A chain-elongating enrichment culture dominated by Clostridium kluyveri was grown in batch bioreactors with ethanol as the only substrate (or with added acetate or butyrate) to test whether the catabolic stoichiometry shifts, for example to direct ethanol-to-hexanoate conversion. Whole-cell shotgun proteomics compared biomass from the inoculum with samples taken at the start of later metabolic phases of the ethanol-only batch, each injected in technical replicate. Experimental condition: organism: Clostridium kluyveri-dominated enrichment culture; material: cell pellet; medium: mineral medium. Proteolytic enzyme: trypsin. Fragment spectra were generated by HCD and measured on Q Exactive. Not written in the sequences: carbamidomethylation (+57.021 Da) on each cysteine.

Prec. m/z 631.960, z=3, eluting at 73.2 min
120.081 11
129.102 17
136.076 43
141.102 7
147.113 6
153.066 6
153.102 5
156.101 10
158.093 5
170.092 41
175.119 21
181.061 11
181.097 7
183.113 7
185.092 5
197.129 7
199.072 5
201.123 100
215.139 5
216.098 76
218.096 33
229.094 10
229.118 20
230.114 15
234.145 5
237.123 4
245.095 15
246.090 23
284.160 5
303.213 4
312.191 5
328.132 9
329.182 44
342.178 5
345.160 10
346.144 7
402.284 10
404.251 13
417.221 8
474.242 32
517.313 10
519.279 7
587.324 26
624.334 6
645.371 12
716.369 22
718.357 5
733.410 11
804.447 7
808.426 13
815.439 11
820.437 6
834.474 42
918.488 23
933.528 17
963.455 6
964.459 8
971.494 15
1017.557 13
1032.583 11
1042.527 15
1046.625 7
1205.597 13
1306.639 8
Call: DIDPM[+15.9949]TYAYYQDVKR
Certainty: 99%
Calculated mass: 1892.8615 Da
Explained intensity: 31%
Bond coverage: 11 of 14
Measured neutral mass: 1892.858 Da
Order taken from the database: D1-I2, D3-M5
Ion assignments:
| m/z | ion |
|---|---|
| 136.08 | imm Y |
| 158.09 | y1-NH3 |
| 175.12 | y1 |
| 201.12 | a2 |
| 229.12 | b2 |
| 303.21 | y2 |
| 328.13 | PM[+15.9949]T-H2O internal |
| 346.14 | PM[+15.9949]T internal |
| 402.28 | y3 |
| 517.31 | y4 |
| 645.37 | y5 |
| 808.43 | y6 |
| 971.49 | y7 |
| 1042.53 | y8 |
| 1205.60 | y9 |
| 1306.64 | y10 |
Probable co-eluting peptide: NMVNATIDGLSK [z=2] - y1 147.11, y2 234.15, b2 246.09, b3 345.16, y4 404.25, y5 519.28, y7 733.41, y8 804.45, y9 918.49, y10 1017.56